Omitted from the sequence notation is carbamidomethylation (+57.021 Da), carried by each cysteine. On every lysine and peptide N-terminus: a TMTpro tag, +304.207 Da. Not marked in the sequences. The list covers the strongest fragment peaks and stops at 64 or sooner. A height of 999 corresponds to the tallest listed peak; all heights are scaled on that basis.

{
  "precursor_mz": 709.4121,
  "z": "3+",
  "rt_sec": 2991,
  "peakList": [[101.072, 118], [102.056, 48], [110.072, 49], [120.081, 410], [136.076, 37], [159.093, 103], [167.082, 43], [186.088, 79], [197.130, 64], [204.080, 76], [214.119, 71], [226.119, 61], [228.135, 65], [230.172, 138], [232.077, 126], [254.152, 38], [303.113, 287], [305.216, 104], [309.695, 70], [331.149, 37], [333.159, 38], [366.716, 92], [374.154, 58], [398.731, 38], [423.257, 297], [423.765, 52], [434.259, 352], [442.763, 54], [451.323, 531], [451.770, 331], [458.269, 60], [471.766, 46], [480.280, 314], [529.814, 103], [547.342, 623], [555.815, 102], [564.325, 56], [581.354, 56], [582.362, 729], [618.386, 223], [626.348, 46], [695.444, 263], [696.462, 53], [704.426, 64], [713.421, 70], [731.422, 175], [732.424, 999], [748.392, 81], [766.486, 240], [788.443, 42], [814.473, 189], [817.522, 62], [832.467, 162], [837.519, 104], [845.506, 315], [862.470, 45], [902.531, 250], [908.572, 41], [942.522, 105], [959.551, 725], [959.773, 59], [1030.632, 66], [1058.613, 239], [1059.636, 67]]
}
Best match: ELANLGGVCAAALMK
Certainty: 90%
Formula: C80[13C]14H162N20[15N]4O26S2 | Calculated mass: 2125.1885 Da | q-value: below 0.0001 | Protein: E3 ubiquitin-protein ligase MYCBP2 (Mycbp2, Q7TPH6)
Annotation: 451.323 = y1 +K, 582.362 = y2 +M, 695.444 = y3 +L, 766.486 = y4 +A, 837.519 = y5 +A, 434.259 = b1 +E, 547.342 = b2 +L, 618.386 = b3 +A, 732.424 = b4 +N, 845.506 = b5 +L, 902.531 = b6 +G, 959.551 = b7 +G, 1058.613 = b8 +V, 942.522 = b7-NH3, 704.426 = a4, 1030.632 = a8, 186.088 = int(AN), 204.080 = int(CA-CO), 214.119 = int(GGV), 228.135 = int(NL), 232.077 = int(CA), 303.113 = int(CAA), 374.154 = int(GGVC), 102.056 = imm. E, 305.216 = cleaved tag

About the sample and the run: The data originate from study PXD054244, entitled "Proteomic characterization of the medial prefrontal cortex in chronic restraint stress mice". Taxonomy: Mus musculus. Conditions of this sample: material: medial prefrontal cortex. Proteolysis: trypsin. Instrument of acquisition: Orbitrap Fusion Lumos.